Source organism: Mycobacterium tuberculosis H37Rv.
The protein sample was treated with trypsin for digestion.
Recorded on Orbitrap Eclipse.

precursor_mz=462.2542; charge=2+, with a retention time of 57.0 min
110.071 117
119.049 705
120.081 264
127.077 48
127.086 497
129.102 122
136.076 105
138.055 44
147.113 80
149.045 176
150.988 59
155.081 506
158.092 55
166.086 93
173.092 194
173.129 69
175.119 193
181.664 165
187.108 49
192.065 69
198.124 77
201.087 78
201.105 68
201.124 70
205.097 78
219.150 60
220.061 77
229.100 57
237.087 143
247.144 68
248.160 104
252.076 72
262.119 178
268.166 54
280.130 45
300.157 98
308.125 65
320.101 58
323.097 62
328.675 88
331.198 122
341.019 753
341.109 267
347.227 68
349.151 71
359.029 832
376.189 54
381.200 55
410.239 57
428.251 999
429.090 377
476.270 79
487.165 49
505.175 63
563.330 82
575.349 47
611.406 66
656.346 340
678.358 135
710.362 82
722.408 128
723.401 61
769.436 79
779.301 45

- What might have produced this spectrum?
  GPLPMPPSK
Conf.: firm, 99%
Could also be: none found

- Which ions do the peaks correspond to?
  - 127.09: a2
- 129.10: y1-18
- 147.11: y1
- 155.08: b2
- 268.17: b3
- 328.68: y6^2+
- 331.20: y3
- 410.24: y4-18
- 428.25: y4
- 656.35: y6
- 769.44: y7

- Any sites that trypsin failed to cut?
  It has none.

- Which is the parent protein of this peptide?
  Beta-carbonic anhydrase 1 (mtcA1, P9WPJ7), residues 20 to 28.